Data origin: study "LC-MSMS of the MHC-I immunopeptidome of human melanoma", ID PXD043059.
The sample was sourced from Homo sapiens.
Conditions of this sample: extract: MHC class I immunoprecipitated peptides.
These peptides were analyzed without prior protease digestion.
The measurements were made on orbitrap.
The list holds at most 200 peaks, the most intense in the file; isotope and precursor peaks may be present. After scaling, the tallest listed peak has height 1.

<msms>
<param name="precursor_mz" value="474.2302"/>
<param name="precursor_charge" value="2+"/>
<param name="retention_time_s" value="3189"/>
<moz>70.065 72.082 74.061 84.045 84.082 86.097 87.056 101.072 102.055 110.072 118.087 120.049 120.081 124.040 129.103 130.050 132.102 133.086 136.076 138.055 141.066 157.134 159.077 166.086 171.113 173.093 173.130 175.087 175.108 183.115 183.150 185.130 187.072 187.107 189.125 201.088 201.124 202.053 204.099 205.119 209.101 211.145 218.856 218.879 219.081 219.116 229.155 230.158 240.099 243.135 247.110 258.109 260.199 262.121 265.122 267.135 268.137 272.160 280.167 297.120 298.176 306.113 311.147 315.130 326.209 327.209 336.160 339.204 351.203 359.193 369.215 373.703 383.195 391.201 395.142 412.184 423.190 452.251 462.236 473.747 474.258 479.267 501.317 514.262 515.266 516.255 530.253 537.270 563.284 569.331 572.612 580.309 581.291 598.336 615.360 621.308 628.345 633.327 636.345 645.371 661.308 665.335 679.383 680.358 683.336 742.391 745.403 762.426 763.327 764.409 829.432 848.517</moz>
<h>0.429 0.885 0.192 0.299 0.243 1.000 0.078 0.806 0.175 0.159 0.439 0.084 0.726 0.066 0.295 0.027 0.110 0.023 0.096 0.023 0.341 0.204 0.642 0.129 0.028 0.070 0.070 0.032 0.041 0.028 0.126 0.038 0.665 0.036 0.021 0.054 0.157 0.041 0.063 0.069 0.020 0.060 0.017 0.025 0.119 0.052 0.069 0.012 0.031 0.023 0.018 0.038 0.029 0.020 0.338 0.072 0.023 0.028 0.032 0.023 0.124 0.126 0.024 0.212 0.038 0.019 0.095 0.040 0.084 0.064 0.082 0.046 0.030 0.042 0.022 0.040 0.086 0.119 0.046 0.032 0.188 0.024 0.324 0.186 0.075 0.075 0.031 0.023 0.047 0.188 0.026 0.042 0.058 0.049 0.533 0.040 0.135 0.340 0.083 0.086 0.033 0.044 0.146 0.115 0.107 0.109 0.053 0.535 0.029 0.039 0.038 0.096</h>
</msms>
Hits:
1. GEQPLSAM[Oxidation]V [almost certain, 99%]
Formula: C39H66N10O15S; Precursor error: +3.0 ppm; Protein: Ubiquitin-like modifier-activating enzyme 1 (UBA1, P22314); Protein positions: 213-221; Taxon: Homo sapiens; Measured neutral mass: 946.446 Da
Marked peaks: Imm-P = 70.065, Imm-V = 72.082, Imm-E-H2O = 84.045, Imm-L/I = 86.097, Imm-Q = 101.072, Imm-E = 102.055, y_1 = 118.087, a_2 = 159.077, b_2 = 187.072, y_2-CH4SO = 201.124, y_2-H2O = 247.110, y_2 = 265.122, y_3-CH4SO = 272.160, int(PLS-H2O) = 280.167, b_3-H2O = 297.120, int(PLS) = 298.176, int(SAM[Oxidation]) = 306.113, b_3 = 315.130, y_3 = 336.160, int(QPL) = 339.204, y_4-CH4SO = 359.193, int(PLSA) = 369.215, b_4 = 412.184, y_4 = 423.190, y_6-CH4SO = 569.331, y_6 = 633.327, b_7-H2O = 665.335, b_7 = 683.336